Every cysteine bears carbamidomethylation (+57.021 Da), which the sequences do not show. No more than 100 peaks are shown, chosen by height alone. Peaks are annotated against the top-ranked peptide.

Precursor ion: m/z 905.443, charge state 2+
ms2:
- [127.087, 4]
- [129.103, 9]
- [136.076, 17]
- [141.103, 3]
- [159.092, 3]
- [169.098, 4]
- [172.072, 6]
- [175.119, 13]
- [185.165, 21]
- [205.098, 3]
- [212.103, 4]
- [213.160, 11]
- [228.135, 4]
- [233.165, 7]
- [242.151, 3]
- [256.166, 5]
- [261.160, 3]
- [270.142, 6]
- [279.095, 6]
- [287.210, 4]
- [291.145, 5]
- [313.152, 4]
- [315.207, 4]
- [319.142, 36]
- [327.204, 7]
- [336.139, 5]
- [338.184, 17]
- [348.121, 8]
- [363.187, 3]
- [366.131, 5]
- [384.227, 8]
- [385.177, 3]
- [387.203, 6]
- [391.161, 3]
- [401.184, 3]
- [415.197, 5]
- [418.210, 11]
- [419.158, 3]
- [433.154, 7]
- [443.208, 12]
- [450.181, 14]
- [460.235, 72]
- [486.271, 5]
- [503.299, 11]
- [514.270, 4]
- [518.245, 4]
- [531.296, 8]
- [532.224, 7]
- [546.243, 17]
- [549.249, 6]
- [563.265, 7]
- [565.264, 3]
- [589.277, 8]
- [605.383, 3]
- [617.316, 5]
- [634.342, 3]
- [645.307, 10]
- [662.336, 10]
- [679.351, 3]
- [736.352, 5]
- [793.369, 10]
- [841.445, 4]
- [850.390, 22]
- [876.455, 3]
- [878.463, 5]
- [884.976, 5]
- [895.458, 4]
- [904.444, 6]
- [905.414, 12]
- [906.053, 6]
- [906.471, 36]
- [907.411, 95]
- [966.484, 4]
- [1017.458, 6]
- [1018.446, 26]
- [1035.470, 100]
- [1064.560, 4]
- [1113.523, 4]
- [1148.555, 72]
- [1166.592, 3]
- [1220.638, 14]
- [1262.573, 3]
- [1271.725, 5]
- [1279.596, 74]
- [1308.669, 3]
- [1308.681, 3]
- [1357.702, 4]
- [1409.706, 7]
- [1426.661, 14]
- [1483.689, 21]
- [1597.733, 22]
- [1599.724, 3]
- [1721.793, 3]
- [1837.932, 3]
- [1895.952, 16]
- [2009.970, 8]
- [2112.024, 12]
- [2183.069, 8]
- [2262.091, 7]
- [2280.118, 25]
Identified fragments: 175.119 is y1, 460.235 is y4, 589.277 is y5, 736.352 is y6, 793.369 is y7, 850.390 is y8, 907.411 is y9, 1035.470 is y10, 1148.555 is y11, 1279.596 is y12, 1426.661 is y13, 1483.689 is y14, 1597.733 is y15, 213.160 is b2, 327.204 is b3, 384.227 is b4, 531.296 is b5, 662.336 is b6, 443.208 is y4-NH3, 1017.458 is y10-H2O, 1018.446 is y10-NH3, 1262.573 is y12-NH3, 514.270 is b5-NH3, 645.307 is b6-NH3, 185.165 is a2, 503.299 is a5, 634.342 is a6, 172.072 is internal NG, 205.098 is internal GF, 228.135 is internal IN, 242.151 is internal IQ, 319.142 is internal NGF, 336.139 is internal GFM, 391.161 is internal GGFE, 450.181 is internal NGFM
Best hit: VINGFMIQGGGFEPGMR (99%)
Elemental formula: C80H124N22O22S2; Calculated monoisotopic mass: 1808.8702 Da; Explained intensity: 63%; Cleavages seen: 13 of 16; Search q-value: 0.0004; Protein: Peptidyl-prolyl cis-trans isomerase (ppiB, A0A157JGN9); Protein positions: 44-60; Observed mass: 1808.871 Da; Residues the ladder does not order: V1-I2, P14-M16

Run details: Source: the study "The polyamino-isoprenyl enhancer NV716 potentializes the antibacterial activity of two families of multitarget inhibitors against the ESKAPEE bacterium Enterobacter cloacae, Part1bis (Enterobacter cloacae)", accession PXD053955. Organism of origin: Enterobacter cloacae. Recorded for this sample: strain: ATCC 23355; material: cell lysate; extract: streptavidin enrichment of click-labelled proteins. Digest: trypsin. Instrument | Q Exactive Plus. Peaks come from MaxQuant's processed lists, in which most multiply charged fragments are given as 1+.